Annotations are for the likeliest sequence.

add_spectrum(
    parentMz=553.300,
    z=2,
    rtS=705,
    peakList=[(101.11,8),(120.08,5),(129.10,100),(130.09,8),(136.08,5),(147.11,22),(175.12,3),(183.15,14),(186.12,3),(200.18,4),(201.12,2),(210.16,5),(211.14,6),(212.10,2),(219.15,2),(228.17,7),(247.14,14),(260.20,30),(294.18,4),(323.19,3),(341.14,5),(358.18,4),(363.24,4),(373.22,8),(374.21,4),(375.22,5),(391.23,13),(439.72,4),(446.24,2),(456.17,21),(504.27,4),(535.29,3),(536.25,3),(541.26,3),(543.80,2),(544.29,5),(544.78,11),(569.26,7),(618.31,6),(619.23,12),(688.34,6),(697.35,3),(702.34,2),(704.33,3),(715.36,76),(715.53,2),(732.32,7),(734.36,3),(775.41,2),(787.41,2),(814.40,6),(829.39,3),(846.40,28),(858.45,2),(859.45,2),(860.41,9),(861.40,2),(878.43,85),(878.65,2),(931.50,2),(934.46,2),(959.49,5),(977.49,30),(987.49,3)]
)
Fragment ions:
ion	m/z
a1	101.11
y1-H2O	129.10
y1-NH3	130.09
Imm-Y	136.08
y1	147.11
a2	200.18
b2-H2O	210.16
b2-NH3	211.14
int(PN)	212.10
b2	228.17
y2	260.20
int(PNE)	341.14
y6++	358.18
a3	363.24
b3-H2O	373.22
b3-NH3	374.21
y3	375.22
b3	391.23
y7++	439.72
int(PNED)	456.17
y4	504.27
parent-H2O++	544.29
parent-NH3++	544.78
int(PNEDL)	569.26
y5	618.31
y6-H2O	697.35
y6	715.36
b7	846.40
y7-H2O	860.41
y7-NH3	861.40
y7	878.43
b8	959.49
y8	977.49
Candidate: KVYPNEDLK
Match probability: 99%
Elemental formula: C50H80N12O16
Matched intensity: 81%
Bonds covered: 8 of 8
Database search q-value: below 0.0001
Source protein: Phosphoglucomutase/phosphomannomutase alpha/beta/alpha domain I (Celly_2561, F0RIN4)
Position in protein: 79-87
Taxon: Cellulophaga lytica

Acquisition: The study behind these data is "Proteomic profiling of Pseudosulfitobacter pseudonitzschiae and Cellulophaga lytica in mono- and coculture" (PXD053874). The study covers Cellulophaga lytica and Pseudosulfitobacter pseudonitzschiae. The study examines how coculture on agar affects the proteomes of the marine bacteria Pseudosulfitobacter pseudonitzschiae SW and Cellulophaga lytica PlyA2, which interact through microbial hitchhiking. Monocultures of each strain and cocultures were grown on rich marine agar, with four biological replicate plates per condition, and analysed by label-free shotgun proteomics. Sample conditions: material: cells from agar colonies; medium: RMAR agar (1.2% agar). Digested with trypsin. Recorded with HCD fragmentation (instrument: Orbitrap Exploris 480).